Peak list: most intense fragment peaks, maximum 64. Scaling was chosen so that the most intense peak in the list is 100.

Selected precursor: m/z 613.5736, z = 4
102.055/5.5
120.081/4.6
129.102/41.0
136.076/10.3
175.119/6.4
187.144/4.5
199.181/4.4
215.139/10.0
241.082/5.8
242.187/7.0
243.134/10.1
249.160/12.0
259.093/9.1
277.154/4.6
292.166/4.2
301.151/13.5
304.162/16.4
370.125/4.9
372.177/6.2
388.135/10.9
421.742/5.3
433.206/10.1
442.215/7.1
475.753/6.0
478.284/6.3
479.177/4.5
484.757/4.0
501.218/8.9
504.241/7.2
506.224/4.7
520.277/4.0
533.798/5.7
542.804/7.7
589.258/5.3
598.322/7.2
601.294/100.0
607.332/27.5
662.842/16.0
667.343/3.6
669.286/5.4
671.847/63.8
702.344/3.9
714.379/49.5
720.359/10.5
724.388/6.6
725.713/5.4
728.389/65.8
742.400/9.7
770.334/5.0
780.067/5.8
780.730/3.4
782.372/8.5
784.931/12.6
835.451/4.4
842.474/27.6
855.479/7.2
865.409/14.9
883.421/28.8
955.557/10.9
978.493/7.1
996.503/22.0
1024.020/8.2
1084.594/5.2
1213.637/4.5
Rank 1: IYKDFDTLIEEELKLPAEER 99%
Mods: none
Calculated monoisotopic mass: 2450.2581 Da
Precursor error: +2.9 ppm
Matched intensity: 86%
Bond coverage: 19 of 19
Protein match: Oxidoreductase domain protein (Celly_1665, F0RAT3)
Species: Cellulophaga lytica
Observed mass: 2450.265 Da
Order taken from the database: none
Fragment assignments:
102.055	E immonium
120.081	F immonium
136.076	Y immonium
175.119	y(1)
187.144	int TL-CO
215.139	int TL
241.082	int EE-H2O
242.187	int LK
243.134	int IE
249.160	a(2)
259.093	int EE
277.154	b(2)
292.166	int YK
301.151	y(5)++
304.162	y(2)
370.125	int EEE-H2O
372.177	int IEE
388.135	int EEE
421.742	y(7)++
433.206	y(3)
442.215	b(7)++
478.284	y(8)++
479.177	int DFDT
501.218	int IEEE
504.241	y(4)
506.224	int KDFD
520.277	b(4)
533.798	y(9)-H2O++
542.804	y(9)++
598.322	y(10)-H2O++
601.294	y(5)
607.332	y(10)++
662.842	y(11)-H2O++
667.343	b(5)
671.847	y(11)++
714.379	y(6)
725.713	y(18)+++
728.389	y(12)++
780.067	y(19)+++
782.372	b(6)
784.931	y(13)++
835.451	y(14)++
842.474	y(7)
865.409	b(7)-H2O
883.421	b(7)
955.557	y(8)
978.493	b(8)-H2O
996.503	b(8)
1024.020	y(17)++
1084.594	y(9)
1213.637	y(10)

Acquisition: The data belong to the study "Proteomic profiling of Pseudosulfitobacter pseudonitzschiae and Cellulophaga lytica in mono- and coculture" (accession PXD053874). Organisms in this study: Cellulophaga lytica and Pseudosulfitobacter pseudonitzschiae. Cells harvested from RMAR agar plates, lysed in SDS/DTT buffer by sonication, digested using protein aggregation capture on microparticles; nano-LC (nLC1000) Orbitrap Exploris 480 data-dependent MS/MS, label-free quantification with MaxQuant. Recorded for this sample: material: cells from agar colonies; medium: RMAR agar (1.2% agar). The sample was digested using trypsin. These are HCD spectra acquired on Orbitrap Exploris 480.